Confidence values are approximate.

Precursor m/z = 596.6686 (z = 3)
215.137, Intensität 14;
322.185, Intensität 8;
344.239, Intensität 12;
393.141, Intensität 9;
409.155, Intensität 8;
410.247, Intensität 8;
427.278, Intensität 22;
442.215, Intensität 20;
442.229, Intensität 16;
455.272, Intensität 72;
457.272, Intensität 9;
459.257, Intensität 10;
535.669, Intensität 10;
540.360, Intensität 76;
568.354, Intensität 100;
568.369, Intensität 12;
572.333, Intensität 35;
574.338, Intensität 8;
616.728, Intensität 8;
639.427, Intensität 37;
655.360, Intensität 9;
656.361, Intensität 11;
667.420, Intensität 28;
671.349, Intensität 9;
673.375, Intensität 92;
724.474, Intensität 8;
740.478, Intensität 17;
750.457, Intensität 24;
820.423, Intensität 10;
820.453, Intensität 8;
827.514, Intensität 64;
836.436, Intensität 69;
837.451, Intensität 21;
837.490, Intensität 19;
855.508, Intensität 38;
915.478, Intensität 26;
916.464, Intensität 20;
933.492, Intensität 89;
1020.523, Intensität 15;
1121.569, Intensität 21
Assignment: RGIQIVTSPYTIHFR (confident)
Elemental formula: C82H130N24O21
Precursor error: -0.1 ppm
Intensity explained: 77%
Bond coverage: 9 of 14
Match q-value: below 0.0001
Observed mass: 1786.984 Da
Stretches of unproven order: R1-Q4, I12-H13, F14-R15
Peak labels: 215.14 = int TI, 322.19 = y2, 427.28 = a4, 442.22 = y3-NH3, 455.27 = b4, 540.36 = a5, 568.35 = b5, 572.33 = y4, 639.43 = a6, 655.36 = y5-H2O, 656.36 = y5-NH3, 667.42 = b6, 673.38 = y5, 750.46 = b7-H2O, 836.44 = y6, 837.49 = b8-H2O, 855.51 = b8, 915.48 = y7-H2O, 916.46 = y7-NH3, 933.49 = y7, 1020.52 = y8, 1121.57 = y9

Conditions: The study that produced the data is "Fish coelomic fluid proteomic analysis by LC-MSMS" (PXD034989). The protein sample was treated with trypsin for digestion. The data come from timsTOF Pro.